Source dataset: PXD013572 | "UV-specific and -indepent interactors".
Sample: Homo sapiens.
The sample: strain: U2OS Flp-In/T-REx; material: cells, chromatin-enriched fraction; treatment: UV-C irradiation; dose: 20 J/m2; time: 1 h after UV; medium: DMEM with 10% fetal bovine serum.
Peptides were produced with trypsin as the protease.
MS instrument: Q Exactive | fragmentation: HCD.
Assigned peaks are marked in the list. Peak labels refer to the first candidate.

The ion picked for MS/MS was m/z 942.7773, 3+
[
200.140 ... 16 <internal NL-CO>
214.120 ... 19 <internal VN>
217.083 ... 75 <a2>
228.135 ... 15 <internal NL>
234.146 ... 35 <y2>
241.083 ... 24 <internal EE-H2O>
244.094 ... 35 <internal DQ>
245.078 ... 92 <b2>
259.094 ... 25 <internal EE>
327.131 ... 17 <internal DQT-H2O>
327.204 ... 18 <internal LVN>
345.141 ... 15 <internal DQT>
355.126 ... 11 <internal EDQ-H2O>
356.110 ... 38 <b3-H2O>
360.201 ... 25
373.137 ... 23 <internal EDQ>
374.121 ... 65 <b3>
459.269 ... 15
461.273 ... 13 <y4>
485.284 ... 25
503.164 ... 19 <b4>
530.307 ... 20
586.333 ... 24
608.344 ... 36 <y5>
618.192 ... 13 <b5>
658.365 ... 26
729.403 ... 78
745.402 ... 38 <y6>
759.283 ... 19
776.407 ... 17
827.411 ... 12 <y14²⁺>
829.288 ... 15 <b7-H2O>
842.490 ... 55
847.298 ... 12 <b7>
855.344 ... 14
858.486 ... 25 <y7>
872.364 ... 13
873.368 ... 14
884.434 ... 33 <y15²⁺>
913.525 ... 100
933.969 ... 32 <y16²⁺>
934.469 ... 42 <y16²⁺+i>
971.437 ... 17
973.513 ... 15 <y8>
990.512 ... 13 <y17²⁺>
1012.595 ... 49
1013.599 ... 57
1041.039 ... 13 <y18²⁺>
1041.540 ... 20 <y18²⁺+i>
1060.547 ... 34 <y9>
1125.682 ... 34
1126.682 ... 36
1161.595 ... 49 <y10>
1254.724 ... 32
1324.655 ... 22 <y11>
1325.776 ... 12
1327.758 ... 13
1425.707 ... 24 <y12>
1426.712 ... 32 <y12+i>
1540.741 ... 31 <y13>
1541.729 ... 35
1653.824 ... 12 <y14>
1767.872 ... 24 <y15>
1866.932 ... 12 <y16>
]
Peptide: DEEEDQTLVNLDTYTSDLHFQVSK
Certainty: 99%
Modifications: none
Chemical formula: C121H184N30O48
Theoretical neutral mass: 2825.2879 Da
Bonds covered: 20 of 23
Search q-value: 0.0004
From protein: Heterogeneous nuclear ribonucleoprotein U-like protein 2 (HNRNPUL2, Q1KMD3)
Protein positions: 238-261
Organism: Homo sapiens